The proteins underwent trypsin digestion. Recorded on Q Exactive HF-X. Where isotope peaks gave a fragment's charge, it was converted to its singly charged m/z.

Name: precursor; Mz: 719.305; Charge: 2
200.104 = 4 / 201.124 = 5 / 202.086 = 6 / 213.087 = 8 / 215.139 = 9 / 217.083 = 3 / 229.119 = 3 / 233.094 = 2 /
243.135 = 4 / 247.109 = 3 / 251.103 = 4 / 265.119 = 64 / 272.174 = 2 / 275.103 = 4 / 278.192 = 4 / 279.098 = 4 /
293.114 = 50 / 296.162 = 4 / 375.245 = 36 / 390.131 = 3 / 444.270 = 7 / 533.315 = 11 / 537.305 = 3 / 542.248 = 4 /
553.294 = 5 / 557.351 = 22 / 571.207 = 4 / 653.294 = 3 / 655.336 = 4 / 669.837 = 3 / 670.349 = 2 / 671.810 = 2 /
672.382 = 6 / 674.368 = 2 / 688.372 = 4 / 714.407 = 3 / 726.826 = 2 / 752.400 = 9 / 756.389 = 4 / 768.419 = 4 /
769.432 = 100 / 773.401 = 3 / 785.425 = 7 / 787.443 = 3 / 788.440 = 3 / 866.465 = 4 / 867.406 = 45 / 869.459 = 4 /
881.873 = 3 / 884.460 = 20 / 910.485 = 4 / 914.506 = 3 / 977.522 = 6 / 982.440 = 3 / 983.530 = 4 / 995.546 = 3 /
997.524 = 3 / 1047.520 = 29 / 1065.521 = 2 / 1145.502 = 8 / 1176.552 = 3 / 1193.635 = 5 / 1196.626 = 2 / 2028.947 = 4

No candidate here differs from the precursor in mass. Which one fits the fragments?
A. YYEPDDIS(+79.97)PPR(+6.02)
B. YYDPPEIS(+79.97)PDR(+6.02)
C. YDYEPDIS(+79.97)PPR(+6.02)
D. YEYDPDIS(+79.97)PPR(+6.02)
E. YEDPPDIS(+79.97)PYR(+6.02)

Which one? D, YEYDPDIS(+79.97)PPR(+6.02).

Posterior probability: 0.99
Peak identities: 278.19: y2 | 375.25: y3 | 542.25: y4 | 655.34: y5 | 867.41: y7 | 982.44: y8 | 1145.50: y9 | 293.11: b2 | 571.21: b4 | 444.27: y4-H3PO4 | 557.35: y5-H3PO4 | 672.38: y6-H3PO4 | 769.43: y7-H3PO4 | 884.46: y8-H3PO4 | 1047.52: y9-H3PO4 | 1176.55: y10-H3PO4 | 275.10: b2-H2O | 265.12: a2 | 201.12: int DI-CO | 213.09: int DP | 229.12: int DI | 251.10: int YD-CO | 279.10: int YD